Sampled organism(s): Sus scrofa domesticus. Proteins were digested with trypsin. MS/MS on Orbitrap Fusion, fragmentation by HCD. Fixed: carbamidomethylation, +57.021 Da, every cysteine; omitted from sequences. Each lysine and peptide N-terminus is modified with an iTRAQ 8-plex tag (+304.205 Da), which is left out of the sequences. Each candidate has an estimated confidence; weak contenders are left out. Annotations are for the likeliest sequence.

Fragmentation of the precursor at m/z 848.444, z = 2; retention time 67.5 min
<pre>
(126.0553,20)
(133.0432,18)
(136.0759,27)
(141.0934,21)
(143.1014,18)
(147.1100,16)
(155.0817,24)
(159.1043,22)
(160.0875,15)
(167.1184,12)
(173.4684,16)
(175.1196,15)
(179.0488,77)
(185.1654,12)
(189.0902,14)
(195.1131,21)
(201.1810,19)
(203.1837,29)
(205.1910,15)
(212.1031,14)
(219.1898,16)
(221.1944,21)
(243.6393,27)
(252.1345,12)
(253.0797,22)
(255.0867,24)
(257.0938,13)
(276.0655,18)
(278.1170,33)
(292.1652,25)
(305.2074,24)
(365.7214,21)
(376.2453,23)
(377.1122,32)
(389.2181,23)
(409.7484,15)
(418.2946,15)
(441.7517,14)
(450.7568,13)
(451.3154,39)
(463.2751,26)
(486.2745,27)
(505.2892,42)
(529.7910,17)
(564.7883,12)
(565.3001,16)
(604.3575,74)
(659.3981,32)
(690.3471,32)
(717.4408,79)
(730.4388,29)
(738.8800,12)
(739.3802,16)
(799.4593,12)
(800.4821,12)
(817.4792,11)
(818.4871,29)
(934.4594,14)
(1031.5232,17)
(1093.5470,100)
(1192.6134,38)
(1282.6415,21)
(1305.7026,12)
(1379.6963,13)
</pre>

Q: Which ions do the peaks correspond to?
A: y1 +C (179.0488); y2 +V (278.1170); b1 +A (376.2453); b2 +E (505.2892); b3 +V (604.3575); b4 +I (717.4408); b5 +T (818.4871); b7 +CD (1093.5470); b8 +V (1192.6134); b9 +L (1305.7026); y4-H2O (486.2745); b5-H2O (800.4821); TCD internal (377.1122); Imm-C(cam) (133.0432)

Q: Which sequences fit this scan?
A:
1. AEVITCDVLLVC (confidence 99%)

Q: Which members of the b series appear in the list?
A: b1, b2, b3, b4, b5, b7, b8 and b9.

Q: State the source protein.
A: Dihydrolipoyl dehydrogenase, mitochondrial (DLD, P09623), residues 301 to 312; it is shared, with other genes numbering 5.